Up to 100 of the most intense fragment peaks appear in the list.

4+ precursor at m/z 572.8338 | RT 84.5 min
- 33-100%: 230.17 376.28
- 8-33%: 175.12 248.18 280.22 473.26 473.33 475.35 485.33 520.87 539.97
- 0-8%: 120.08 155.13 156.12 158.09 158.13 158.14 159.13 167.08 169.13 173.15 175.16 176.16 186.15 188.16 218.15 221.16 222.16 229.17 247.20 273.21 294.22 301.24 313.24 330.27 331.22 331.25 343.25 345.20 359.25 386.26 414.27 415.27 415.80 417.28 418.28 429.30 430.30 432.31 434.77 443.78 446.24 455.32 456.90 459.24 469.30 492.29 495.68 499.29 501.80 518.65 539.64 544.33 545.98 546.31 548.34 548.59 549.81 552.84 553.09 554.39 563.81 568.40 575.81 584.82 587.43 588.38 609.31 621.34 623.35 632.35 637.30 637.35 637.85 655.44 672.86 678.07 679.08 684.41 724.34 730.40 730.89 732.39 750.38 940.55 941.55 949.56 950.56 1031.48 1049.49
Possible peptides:
1. [TMT6plex]-TDYDK[TMT6plex]S[Phospho]PLK[TMT6plex]PK[TMT6plex] | 0.99
Molecular formula: C90[13C]16H175N18[15N]4O30P
Theoretical neutral mass: 2287.3000 Da
Mass error: +2.6 ppm
Backbone bonds with an ion: 8 of 10
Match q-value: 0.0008
Neutral mass: 2287.306 Da
Peak labels:
230.17: cleaved tag
331.22: b1
359.25: y1-NH3
376.28: y1
415.80: y3 2+
446.24: b2
455.32: y2-H2O
473.33: y2
520.87: y5 2+
548.34: p-H3PO4 4+
548.59: p-H3PO4 4+ M+1
568.40: PLK[TMT6plex] internal
575.81: b6-H3PO4 2+
609.31: b3
724.34: b4

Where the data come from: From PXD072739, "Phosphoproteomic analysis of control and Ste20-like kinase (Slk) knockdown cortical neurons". The sample comes from Mus musculus. The study asks which phosphorylation sites in mouse cortical neurons depend on the kinase SLK. Cultured neurons were transduced with control or shRNA against Slk lentivirus (5 replicates each), TMT10plex-labelled, combined, phospho-enriched and fractionated, so each run holds all conditions mixed. Experimental condition: material: cultured cortical neurons; time: 14-15 days in vitro; medium: Basal Medium Eagle with B-27, FBS, glucose, L-glutamine; extract: phosphopeptide enrichment; mixed conditions: control vector (channels 126-128C) and Slk knockdown shRNA (channels 129N-131). Enzymatic digestion was performed using trypsin. For these measurements the instrument was Q Exactive and fragmentation was done by HCD.